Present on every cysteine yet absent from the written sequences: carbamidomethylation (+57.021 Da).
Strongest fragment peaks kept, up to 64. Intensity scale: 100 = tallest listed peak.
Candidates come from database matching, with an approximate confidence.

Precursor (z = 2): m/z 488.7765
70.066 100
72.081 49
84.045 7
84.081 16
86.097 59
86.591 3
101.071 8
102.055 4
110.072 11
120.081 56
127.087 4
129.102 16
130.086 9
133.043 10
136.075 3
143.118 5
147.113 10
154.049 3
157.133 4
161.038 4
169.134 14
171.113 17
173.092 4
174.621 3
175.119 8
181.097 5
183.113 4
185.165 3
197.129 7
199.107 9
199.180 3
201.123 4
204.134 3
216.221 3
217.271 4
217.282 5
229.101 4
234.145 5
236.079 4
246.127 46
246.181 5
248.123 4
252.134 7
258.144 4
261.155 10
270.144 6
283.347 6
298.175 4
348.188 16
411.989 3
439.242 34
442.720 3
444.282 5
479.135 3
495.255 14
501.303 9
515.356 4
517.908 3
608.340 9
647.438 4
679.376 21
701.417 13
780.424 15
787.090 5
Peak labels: y1+ +K at 147.113, y2+ +G at 204.134, y3+ +G at 261.155, y4+ +S at 348.188, y5+ +F at 495.255, y6+ +L at 608.340, y7+ +A at 679.376, y8+ +T at 780.424, y9++ +P at 439.242, b2+ +VP at 197.129, b3+ +T at 298.175, y1-H2O+ at 129.102, y1-NH3+ at 130.086, a2+ at 169.134, internal-PT-CO at 171.113, internal-TA at 173.092, internal-PT-H2O at 181.097, internal-PT at 199.107, internal-PTA-H2O at 252.134, internal-PTA at 270.144, imm(P) at 70.066, imm(V) at 72.081, imm(K-NH3) at 84.081, imm(L/I) at 86.097, imm(F) at 120.081
Rank 1: VPTALFSGGK [99%]
PTMs: none
Calculated mass: 975.5389 Da
Explained intensity: 68%
Bonds covered: 9 of 9
Observed mass: 975.538 Da
Residues whose order the peaks leave open: none

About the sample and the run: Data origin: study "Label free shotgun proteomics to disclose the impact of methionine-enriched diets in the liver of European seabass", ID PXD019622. Biological source: Dicentrarchus labrax. Experimental condition: material: liver; time: 85 days of feeding. The proteins had been digested by trypsin. Run on Q Exactive.